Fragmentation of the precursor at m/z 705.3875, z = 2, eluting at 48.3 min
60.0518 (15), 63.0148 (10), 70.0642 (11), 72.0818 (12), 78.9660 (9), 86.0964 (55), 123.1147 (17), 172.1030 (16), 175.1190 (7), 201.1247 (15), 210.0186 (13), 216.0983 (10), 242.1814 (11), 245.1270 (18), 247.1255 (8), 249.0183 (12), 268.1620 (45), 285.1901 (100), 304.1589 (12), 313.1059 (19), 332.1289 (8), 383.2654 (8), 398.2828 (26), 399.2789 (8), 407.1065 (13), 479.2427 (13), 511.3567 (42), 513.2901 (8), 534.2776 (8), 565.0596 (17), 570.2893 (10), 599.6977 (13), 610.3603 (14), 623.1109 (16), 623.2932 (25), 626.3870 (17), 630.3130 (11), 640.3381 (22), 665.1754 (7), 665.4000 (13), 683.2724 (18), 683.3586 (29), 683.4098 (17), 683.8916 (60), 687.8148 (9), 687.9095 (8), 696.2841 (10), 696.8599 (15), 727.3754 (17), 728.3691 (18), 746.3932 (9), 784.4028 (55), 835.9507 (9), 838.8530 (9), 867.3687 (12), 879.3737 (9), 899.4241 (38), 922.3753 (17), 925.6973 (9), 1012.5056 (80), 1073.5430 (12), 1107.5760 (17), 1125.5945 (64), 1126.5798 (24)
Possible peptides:
1. IK[+43.0058]ILDGPPGTAER (prob. 55%)
2. [+43.0058]-IKILDGPPGTAER (prob. 35%)
Precursor neutral mass: 1408.760 Da
Peaks accounted for for the first candidate: 175.1190 y1, 304.1589 y2, 630.3130 y6, 727.3754 y7, 784.4028 y8, 899.4241 y9, 1012.5056 y10, 1125.5945 y11, 285.1901 b2, 398.2828 b3, 511.3567 b4, 626.3870 b5, 683.4098 b6, 1107.5760 y11-H2O, 640.3381 y12-NH3(2+), 268.1620 b2-NH3, 665.4000 b6-H2O, 70.0642 Imm-P, 86.0964 Imm-L/I

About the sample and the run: The sample analysed here came from Morus alba. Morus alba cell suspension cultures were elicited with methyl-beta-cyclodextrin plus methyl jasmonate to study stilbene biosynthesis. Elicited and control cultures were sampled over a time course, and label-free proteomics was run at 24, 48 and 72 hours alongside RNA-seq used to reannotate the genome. Sample conditions: material: suspension culture cells; extract: total protein, phenol extraction, tryptic digest. The digesting enzyme was trypsin. Instrument: 6550 iFunnel Q-TOF LC/MS (fragmentation by CID).